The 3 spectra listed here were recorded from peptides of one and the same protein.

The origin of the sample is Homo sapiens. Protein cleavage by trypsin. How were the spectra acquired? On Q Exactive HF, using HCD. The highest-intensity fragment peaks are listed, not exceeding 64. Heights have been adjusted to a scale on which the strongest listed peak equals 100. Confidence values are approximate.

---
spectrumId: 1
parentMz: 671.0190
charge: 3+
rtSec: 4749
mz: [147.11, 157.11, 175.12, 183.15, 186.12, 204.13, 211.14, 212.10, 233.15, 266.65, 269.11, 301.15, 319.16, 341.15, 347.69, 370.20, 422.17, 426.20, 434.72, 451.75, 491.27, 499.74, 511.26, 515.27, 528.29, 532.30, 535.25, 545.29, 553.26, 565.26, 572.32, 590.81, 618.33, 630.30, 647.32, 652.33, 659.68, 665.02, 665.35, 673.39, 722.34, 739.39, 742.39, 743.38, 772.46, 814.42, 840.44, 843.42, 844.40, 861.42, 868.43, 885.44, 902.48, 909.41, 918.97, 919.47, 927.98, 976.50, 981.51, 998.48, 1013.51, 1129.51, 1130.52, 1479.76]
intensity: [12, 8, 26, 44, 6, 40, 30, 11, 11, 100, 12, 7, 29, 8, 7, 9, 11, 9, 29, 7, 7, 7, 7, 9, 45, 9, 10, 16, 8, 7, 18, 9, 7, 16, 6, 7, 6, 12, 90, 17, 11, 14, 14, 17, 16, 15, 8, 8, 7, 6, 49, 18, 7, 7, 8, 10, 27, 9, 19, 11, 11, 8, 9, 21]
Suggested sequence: RGLSNPNELQAAIDSNRR
ID confidence: firm, 99%
Could also be: none found
Assignments: 175.12 y1, 532.30 y4, 266.65 y4^2, 647.32 y5, 902.48 y8, 451.75 y8^2, 572.32 y10^2, 742.39 y13^2, 927.98 y17^2, 528.29 b5, 739.39 b7, 370.20 b7^2, 868.43 b8, 434.72 b8^2, 981.51 b9, 491.27 b9^2, 590.81 b11^2, 1479.76 b14, 918.97 b17^2, 157.11 y1-18, 515.27 y4-17, 630.30 y5-17, 743.38 y6-17, 814.42 y7-17, 1013.51 y9-17, 919.47 y17-17^2, 511.26 b5-17, 426.20 b8-17^2, 840.44 a8, 665.02 prec-18^3, 665.35 prec-17^3, 212.10 internal NP, 341.15 internal PNE

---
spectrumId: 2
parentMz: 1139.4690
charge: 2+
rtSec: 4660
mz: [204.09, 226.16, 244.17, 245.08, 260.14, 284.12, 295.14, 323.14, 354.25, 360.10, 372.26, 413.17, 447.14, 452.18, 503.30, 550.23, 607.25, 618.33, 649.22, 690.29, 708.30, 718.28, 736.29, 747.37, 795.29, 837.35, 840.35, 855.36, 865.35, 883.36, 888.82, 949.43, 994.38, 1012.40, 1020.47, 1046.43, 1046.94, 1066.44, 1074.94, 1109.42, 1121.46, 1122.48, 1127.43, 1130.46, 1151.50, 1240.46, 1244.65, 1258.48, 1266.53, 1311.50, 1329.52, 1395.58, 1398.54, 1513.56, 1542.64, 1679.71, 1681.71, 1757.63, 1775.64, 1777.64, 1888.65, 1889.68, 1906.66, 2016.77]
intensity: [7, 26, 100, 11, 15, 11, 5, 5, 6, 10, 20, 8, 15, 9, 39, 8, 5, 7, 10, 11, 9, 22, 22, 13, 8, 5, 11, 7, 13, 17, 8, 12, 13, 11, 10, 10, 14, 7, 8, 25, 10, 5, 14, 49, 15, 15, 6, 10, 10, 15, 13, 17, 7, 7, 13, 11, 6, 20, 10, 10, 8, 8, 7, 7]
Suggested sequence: EGPGEEHFEDMASDEDMKPK
ID confidence: firm, 99%
Could also be: none found
Assignments: 244.17 y2, 372.26 y3, 503.30 y4, 618.33 y5, 747.37 y6, 949.43 y8, 1020.47 y9, 1151.50 y10, 1266.53 y11, 1395.58 y12, 1542.64 y13, 1679.71 y14, 840.35 y14^2, 1046.43 y18^2, 1074.94 y19^2, 284.12 b3, 736.29 b7, 883.36 b8, 1012.40 b9, 1127.43 b10, 1258.48 b11, 1329.52 b12, 1775.64 b16, 1906.66 b17, 1066.44 b19^2, 226.16 y2-18, 354.25 y3-18, 323.14 b4-18, 452.18 b5-18, 718.28 b7-18, 865.35 b8-18, 994.38 b9-18, 1109.42 b10-18, 1240.46 b11-18, 1311.50 b12-18, 1398.54 b13-18, 1513.56 b14-18, 1757.63 b16-18, 1888.65 b17-18, 2016.77 b18-18, 708.30 a7, 855.36 a8, 1130.46 prec-18^2, 245.08 internal ED, 260.14 internal MK, 360.10 internal DED, 413.17 internal PGEE, 447.14 internal SDED, 550.23 internal PGEEH, 1046.94 y18^2 M+1

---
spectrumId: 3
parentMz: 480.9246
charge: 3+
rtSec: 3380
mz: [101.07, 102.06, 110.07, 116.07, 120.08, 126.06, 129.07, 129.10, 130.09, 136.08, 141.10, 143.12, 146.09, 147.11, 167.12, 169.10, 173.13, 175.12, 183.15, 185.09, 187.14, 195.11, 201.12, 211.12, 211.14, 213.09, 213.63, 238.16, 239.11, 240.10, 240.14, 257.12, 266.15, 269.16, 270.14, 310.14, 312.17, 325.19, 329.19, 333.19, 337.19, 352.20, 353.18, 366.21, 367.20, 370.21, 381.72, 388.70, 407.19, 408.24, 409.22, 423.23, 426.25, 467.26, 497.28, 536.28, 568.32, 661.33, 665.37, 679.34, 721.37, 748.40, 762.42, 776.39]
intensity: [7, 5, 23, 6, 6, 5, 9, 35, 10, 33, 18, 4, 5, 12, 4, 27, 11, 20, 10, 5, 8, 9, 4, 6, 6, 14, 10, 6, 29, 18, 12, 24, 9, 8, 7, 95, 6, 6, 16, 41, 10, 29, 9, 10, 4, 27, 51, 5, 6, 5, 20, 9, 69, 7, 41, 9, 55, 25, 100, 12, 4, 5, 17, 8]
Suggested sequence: QQLPPDPPAAPPGR
ID confidence: firm, 99%
Could also be: none found
Assignments: 175.12 y1, 329.19 y3, 426.25 y4, 213.63 y4^2, 497.28 y5, 568.32 y6, 665.37 y7, 333.19 y7^2, 762.42 y8, 381.72 y8^2, 536.28 y11^2, 257.12 b2, 370.21 b3, 467.26 b4, 679.34 b6, 776.39 b7, 312.17 y3-17, 408.24 y4-18, 409.22 y4-17, 239.11 b2-18, 240.10 b2-17, 352.20 b3-18, 353.18 b3-17, 661.33 b6-18, 101.07 a1, 748.40 a7, 141.10 internal PA-28, 167.12 internal PP-28, 169.10 internal PA, 183.15 internal LP-28, 185.09 internal PD-28, 195.11 internal PP, 211.14 internal LP, 213.09 internal PD, 240.14 internal PAA, 266.15 internal PPA, 310.14 internal PPD, 337.19 internal PPAA, 407.19 internal PPDP, 423.23 internal LPPD

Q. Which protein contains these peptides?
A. AT-rich interactive domain-containing protein 3A (ARID3A, Q99856).

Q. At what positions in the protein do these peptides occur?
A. QQLPPDPPAAPPGR (25-38), EGPGEEHFEDMASDEDMKPK (107-126), RGLSNPNELQAAIDSNRR (330-347).

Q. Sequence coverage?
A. Covered: 52 of 593 residues = 9%.